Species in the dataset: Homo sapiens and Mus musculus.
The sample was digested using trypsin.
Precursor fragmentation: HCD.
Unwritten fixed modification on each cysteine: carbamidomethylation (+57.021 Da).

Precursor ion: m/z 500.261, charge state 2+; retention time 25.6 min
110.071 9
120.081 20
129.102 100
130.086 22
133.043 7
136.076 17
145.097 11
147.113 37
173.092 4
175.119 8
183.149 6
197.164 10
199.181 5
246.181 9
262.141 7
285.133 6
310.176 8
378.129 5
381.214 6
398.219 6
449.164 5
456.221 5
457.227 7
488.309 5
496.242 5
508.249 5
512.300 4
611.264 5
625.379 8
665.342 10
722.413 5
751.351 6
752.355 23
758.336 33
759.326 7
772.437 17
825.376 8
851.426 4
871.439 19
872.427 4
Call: KIFDDAYK
Probability correct: 99%
Formula: C47H70N10O14; Theoretical neutral mass: 998.5073 Da; Intensity explained: 54%; Backbone bonds with an ion: 6 of 7; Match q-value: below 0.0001; Observed mass: 998.507 Da; Order not fixed by the main ion series: K1-I2
Annotated peaks:
y1-18: 129.10
y1: 147.11
y6: 758.34
y1-17: 130.09
Imm-F: 120.08
Imm-Y: 136.08
y2: 310.18
y3: 381.21
internal FDDA: 449.16
y5: 611.26
y4: 496.24
internal FDD: 378.13
Probable second peptide in the scan: KVFHILDK, charge 2, m/z 500.30; its peaks: y2 262.14, y4 488.31, b4 512.30, b5 625.38, y6 772.44